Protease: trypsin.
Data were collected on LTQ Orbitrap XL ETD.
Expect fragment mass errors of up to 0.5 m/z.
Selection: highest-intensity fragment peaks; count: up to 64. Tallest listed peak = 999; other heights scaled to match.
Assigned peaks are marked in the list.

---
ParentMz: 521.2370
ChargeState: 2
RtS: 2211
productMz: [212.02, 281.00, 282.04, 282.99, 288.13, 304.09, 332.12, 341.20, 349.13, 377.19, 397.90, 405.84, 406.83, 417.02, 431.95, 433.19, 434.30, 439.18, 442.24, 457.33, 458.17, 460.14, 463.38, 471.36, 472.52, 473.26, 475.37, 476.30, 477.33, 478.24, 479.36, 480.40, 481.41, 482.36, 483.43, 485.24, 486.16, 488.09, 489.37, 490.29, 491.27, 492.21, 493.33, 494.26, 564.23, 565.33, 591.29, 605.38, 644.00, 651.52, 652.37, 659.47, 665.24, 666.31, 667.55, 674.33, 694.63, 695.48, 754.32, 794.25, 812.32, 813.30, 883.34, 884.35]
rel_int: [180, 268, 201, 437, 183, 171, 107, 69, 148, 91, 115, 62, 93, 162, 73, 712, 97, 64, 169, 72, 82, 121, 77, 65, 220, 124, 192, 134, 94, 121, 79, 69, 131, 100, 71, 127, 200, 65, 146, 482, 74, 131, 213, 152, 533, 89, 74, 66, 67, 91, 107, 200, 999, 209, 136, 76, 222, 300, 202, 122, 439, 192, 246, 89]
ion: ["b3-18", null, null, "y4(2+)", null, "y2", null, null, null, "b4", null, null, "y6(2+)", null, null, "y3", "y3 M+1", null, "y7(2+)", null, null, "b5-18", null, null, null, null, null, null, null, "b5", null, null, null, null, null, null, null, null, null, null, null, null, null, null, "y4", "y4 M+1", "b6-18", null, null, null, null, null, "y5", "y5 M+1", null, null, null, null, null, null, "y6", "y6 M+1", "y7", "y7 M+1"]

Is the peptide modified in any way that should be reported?
Negative.

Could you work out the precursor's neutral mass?
1040.459 Da [(m/z − 1.00728) × 2].

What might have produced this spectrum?
1. GTAFTMEER | 99%

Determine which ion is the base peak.
The peak at m/z 665.24 is assigned to y5, which represents the last 5 residues (TMEER), charge 1+.

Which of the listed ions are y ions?
y2, y3, y4, y5, y6 and y7.